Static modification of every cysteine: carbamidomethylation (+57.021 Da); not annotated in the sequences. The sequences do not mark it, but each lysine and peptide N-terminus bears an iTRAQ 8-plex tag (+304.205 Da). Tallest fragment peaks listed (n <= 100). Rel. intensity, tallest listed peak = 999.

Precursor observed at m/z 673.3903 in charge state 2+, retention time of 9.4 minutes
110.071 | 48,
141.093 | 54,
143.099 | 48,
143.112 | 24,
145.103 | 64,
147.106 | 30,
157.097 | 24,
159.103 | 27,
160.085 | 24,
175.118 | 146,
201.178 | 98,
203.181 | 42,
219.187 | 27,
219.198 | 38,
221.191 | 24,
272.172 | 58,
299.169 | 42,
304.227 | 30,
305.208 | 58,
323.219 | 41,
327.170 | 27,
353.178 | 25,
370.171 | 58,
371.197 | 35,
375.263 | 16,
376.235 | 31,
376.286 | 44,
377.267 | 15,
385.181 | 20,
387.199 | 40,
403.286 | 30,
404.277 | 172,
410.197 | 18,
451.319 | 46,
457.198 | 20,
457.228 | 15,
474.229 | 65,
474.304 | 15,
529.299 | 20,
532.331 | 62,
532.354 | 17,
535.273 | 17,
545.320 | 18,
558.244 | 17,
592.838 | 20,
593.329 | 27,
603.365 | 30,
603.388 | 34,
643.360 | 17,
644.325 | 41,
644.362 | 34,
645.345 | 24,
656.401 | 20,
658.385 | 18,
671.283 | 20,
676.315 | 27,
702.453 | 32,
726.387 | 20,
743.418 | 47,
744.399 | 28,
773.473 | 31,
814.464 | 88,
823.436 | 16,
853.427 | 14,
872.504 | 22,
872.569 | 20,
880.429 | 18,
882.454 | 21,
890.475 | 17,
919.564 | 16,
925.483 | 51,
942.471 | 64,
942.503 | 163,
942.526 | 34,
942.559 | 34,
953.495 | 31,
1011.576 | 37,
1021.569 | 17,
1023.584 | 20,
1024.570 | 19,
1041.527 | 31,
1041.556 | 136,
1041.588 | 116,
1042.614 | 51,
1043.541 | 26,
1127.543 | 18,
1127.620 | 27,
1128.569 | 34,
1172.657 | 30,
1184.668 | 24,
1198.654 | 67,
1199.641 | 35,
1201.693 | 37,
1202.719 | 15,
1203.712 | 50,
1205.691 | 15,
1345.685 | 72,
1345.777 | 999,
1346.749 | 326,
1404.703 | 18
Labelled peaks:
y1: 175.118
y3: 387.199
y4: 474.229
y6: 644.325
y7: 743.418
y9: 942.503
b1: 404.277
b2: 532.331
b3: 603.388
b4: 702.453
b5: 773.473
y3-NH3: 370.171
y4-NH3: 457.198
y7-NH3: 726.387
y9-NH3: 925.483
b7-NH3: 942.559
a1: 376.286
parent: 1345.777
int QAV: 299.169
Match: VQAVAVSPDR
Probability: 99%
Formula: C51[13C]7H100N17[15N]O18
Calculated mass: 1344.7668 Da
Explained intensity: 41%
Cleavages seen: 8 of 9
Residues whose order the peaks leave open: P8-D9

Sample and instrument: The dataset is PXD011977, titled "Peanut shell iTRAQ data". The specimen is from Arachis hypogaea. Cleavage enzyme: trypsin. Note that the instrument was TripleTOF 5600.